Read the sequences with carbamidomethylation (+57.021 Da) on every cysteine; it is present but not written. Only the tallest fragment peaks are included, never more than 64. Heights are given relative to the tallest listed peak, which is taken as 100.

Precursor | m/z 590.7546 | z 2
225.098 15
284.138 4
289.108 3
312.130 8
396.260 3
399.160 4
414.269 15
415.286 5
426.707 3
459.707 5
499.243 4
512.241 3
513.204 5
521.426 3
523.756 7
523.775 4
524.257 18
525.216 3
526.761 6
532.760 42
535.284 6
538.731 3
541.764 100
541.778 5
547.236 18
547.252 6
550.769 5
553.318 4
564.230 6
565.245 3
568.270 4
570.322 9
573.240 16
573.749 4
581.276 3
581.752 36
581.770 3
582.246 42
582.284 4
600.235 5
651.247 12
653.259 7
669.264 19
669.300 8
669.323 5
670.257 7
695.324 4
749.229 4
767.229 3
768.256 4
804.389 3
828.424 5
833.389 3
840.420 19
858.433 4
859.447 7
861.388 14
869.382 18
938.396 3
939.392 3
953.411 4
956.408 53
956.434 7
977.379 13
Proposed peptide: SHSSNSS[Phospho]PIGK
Estimated confidence: very high, 98%
Molecular formula: C44H74N15O21P; Calculated mass: 1179.4921 Da; Precursor mass error: +2.1 ppm; Cleavages seen: 8 of 10; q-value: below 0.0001; Taxon: Homo sapiens; Precursor neutral mass: 1179.495 Da; Residues the ladder does not order: P8-I9, G10-K11
What each peak is:
- 225.098: b2
- 284.138: a3
- 312.130: b3
- 396.260: y4-H2O
- 399.160: b4
- 414.269: y4
- 513.204: b5
- 538.731: y10-NH3^2+
- 541.764: parent-H3PO4^2+
- 547.236: y10^2+
- 570.322: y6-H3PO4
- 581.276: y5
- 581.752: parent-H2O^2+
- 582.246: parent-NH3^2+
- 600.235: b6
- 669.264: b7-H3PO4
- 749.229: b7-H2O
- 767.229: b7
- 858.433: y9-H3PO4
- 869.382: y8
- 938.396: y9-H2O
- 939.392: y9-NH3
- 956.408: y9
- 977.379: b9

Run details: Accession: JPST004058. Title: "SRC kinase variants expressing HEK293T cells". Sample source (organism): Homo sapiens. Conditions of this sample: strain: HEK293T; material: cell lysate; extract: TiO2 phosphopeptide enrichment; genotype: GFP only (control). Proteins were cut into peptides with trypsin.